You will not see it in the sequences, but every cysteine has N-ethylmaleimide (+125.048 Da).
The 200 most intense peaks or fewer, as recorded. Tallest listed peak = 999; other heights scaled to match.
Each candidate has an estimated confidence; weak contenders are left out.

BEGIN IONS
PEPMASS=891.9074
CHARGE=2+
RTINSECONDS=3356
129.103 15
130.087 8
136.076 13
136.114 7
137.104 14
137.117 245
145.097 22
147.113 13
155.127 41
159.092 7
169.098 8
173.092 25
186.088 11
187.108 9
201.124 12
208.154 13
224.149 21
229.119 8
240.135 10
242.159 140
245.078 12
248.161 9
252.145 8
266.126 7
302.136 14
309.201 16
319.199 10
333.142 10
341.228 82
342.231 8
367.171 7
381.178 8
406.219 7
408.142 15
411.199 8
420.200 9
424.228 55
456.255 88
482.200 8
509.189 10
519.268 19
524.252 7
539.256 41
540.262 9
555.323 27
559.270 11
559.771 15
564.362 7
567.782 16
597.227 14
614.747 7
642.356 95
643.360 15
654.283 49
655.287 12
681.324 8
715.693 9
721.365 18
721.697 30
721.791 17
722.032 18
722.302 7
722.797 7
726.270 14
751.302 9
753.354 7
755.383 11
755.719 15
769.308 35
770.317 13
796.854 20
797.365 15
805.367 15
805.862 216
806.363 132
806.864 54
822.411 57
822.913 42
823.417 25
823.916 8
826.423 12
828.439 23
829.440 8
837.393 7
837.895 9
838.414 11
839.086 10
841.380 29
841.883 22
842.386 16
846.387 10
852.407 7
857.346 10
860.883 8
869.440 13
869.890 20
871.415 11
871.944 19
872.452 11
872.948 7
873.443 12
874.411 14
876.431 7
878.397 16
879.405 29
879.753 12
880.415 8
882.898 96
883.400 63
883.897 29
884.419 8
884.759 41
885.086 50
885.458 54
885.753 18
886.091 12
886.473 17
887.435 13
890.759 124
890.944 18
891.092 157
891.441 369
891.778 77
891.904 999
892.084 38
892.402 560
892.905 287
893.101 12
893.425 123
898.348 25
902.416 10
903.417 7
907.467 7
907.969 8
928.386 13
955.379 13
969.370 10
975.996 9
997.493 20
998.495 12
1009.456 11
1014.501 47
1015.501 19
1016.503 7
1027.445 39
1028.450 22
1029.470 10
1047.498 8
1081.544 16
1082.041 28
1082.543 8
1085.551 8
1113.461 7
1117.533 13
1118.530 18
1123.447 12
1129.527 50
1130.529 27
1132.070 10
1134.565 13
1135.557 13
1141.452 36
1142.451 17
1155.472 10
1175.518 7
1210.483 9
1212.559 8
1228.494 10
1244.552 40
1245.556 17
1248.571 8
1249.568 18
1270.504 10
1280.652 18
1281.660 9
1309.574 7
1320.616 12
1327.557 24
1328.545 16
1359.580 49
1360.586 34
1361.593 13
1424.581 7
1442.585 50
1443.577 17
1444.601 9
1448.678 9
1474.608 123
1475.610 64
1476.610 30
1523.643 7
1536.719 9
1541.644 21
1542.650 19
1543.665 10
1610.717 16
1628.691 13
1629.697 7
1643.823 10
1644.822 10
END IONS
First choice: TAK(+8)DDDDEGWSVDVSK(+8) (prob. 0.99)
Calculated mass: 1781.7927 Da; Share of listed intensity explained: 66%; Bond coverage: 15 of 15; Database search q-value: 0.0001; Organism: Drosophila melanogaster; Observed mass: 1781.800 Da; Order not shown by the fragments: none
Annotation: 155.127: y1 +K(+8), 242.159: y2 +S, 341.228: y3 +V, 456.255: y4 +D, 555.323: y5 +V, 642.356: y6 +S, 828.439: y7 +W, 885.458: y8 +G, 1014.501: y9 +E, 1129.527: y10 +D, 1244.552: y11 +D, 1359.580: y12 +D, 1474.608: y13 +D, 1610.717: y14 +K(+8), 805.862: y14^2+, 841.380: y15^2+ +A, 173.092: b2 +TA, 309.201: b3 +K(+8), 424.228: b4 +D, 539.256: b5 +D, 654.283: b6 +D, 769.308: b7 +D, 898.348: b8 +E, 955.379: b9 +G, 1141.452: b10 +W, 1228.494: b11 +S, 614.747: b11^2+, 1327.557: b12 +V, 1442.585: b13 +D, 721.791: b13^2+, 1541.644: b14 +V, 1628.691: b15 +S, 137.117: y1-H2O, 224.149: y2-H2O, 796.854: y14-H2O^2+, 406.219: b4-H2O, 751.302: b7-H2O, 1123.447: b10-H2O, 1210.483: b11-H2O, 1424.581: b13-H2O, 1523.643: b14-H2O, 145.097: a2, 1113.461: a10, 882.898: prec-H2O^2+, 891.904: prec^2+, 169.098: int. SV-H2O, 187.108: int. SV, 208.154: int. AK(+8), 245.078: int. DE, 252.145: int. K(+8)D, 302.136: int. SVD, 367.171: int. K(+8)DD, 482.200: int. K(+8)DDD, 159.092: imm W, 342.231: y3 M+1, 540.262: b5 M+1, 643.360: y6 M+1, 655.287: b6 M+1, 770.317: b7 M+1, 806.363: y14^2+ M+1, 806.864: y14^2+ M+2, 829.440: y7 M+1, 841.883: y15^2+ M+1, 842.386: y15^2+ M+2, 883.400: prec-H2O^2+ M+1, 883.897: prec-H2O^2+ M+2, 892.402: prec^2+ M+1, 892.905: prec^2+ M+2, 1015.501: y9 M+1, 1016.503: y9 M+2, 1130.529: y10 M+1, 1142.451: b10 M+1, 1245.556: y11 M+1, 1360.586: y12 M+1, 1361.593: y12 M+2, 1443.577: b13 M+1, 1475.610: y13 M+1, 1476.610: y13 M+2, 1542.650: b14 M+1, 1543.665: b14 M+2, 1629.697: b15 M+1

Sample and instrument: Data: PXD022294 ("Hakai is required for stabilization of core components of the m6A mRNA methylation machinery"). The sample analysed here came from Drosophila melanogaster. Conditions of this sample: strain: S2R+; material: cells; silac mix: Hakai knockdown (heavy) vs lacZ control knockdown (light), forward. Digested with trypsin. Fragment spectra were generated by HCD and measured on Q Exactive Plus.